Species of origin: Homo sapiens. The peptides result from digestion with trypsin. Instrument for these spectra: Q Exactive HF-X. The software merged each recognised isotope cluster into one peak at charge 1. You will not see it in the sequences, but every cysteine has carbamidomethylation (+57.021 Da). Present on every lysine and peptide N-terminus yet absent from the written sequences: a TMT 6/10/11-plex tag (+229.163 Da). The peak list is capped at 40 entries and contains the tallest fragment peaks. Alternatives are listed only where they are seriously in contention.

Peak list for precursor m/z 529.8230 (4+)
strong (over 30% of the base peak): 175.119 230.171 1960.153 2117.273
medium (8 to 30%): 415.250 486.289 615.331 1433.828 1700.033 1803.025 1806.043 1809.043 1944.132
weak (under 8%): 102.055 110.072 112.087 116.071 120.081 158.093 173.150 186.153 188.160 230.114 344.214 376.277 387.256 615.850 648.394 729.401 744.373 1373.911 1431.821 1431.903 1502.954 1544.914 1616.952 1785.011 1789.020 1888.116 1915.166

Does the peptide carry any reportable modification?
No, nothing to report.

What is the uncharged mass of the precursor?
(m/z − 1.00728) × 4 = 2115.263 Da.

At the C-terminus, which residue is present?
R, arginine.

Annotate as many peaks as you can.
y1 = 175.119, b1 = 344.214, b2 = 415.250, b3 = 486.289, b4 = 615.331, b5 = 744.373, b9 = 1700.033, y1-NH3 = 158.093, a2 = 387.256, E immonium = 102.055, R-NH3 immonium = 112.087, intact tag = 230.171

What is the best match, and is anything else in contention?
{"NAAEEQKLKLER": "99%"}

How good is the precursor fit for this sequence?
That is an error of +0.4 ppm, since the calculated m/z is 529.8228.